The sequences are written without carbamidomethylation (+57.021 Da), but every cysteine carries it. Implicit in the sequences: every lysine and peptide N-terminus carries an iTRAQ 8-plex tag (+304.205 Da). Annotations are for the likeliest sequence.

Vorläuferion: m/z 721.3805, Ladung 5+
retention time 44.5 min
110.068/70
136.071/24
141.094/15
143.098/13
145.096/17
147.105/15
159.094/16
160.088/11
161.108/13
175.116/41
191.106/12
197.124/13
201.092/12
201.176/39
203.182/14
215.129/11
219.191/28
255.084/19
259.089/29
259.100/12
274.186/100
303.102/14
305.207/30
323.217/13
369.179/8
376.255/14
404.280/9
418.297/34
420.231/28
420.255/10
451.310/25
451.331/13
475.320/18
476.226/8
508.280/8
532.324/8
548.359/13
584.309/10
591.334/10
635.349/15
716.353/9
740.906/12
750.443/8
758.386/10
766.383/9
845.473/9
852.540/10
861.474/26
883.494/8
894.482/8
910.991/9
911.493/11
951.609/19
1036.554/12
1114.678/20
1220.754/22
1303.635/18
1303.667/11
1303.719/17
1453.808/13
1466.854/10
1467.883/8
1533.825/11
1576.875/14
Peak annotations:
175.116 y1+ +R
274.186 y2+ +V
861.474 y7+
845.473 y13++
910.991 y14++ +M
852.540 b2+ +DK
951.609 b3+ +V
1114.678 b4+ +Y
740.906 b8-H2O++
716.353 int(PWFER)
159.094 Imm-W
911.493 y14++ M+1
Putative peptide: DKVYPEGTHFMIPWFERPVIYDVR 0.90
Modifications: only the fixed ones; Chemical formula: C156[13C]14H252N40[15N]2O42S

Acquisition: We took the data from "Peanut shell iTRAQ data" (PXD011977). This sample is of Arachis hypogaea origin. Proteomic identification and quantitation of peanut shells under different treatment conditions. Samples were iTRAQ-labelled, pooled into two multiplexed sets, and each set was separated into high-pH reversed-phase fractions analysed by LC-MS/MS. Sample conditions: run type: fraction series; material: shell; extract: high-pH reversed-phase peptide fraction; itraq channels: mixed treatment conditions. Proteolytic enzyme: trypsin. Acquired on TripleTOF 5600.